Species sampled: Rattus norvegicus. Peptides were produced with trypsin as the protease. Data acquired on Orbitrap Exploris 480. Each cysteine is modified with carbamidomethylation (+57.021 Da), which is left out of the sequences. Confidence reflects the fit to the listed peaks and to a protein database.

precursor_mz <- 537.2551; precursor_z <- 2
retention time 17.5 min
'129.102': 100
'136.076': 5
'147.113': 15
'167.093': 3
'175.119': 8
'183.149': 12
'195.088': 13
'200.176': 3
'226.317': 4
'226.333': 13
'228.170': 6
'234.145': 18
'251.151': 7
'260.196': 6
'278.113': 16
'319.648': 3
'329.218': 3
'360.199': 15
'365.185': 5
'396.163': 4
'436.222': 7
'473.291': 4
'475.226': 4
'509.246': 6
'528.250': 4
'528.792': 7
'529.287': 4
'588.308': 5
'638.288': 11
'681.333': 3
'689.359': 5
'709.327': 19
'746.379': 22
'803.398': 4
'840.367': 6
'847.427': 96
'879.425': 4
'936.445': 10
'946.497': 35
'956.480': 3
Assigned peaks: 147.11 [y1 +K]; 234.15 [y2 +S]; 365.19 [y3 +M]; 436.22 [y4 +A]; 879.43 [y8]; 936.45 [y9 +G]; 195.09 [b2 +HG]; 396.16 [b4 +SN]; 509.25 [b5 +L]; 638.29 [b6 +E]; 319.65 [b6 2+]; 709.33 [b7 +A]; 840.37 [b8 +M]; 129.10 [y1-H2O]; 167.09 [a2]; 681.33 [a7]; 528.25 [p-H2O 2+]
Best hit: HGSNLEAMSK (prob. 0.99)
Formula: C43H72N14O16S | Calculated mass: 1072.4971 Da | Precursor error: -1.4 ppm | Bond coverage: 8 of 9 | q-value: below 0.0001 | Measured neutral mass: 1072.496 Da | Residues whose order the peaks leave open: S3-N4
Probable second peptide in the scan: KVTGTLDANR (2+), giving 175.12 [y1]; 228.17 [b2]; 329.22 [b3]; 360.20 [y3]; 475.23 [y4]; 588.31 [y5]; 689.36 [y6]; 746.38 [y7]; 847.43 [y8]; 946.50 [y9]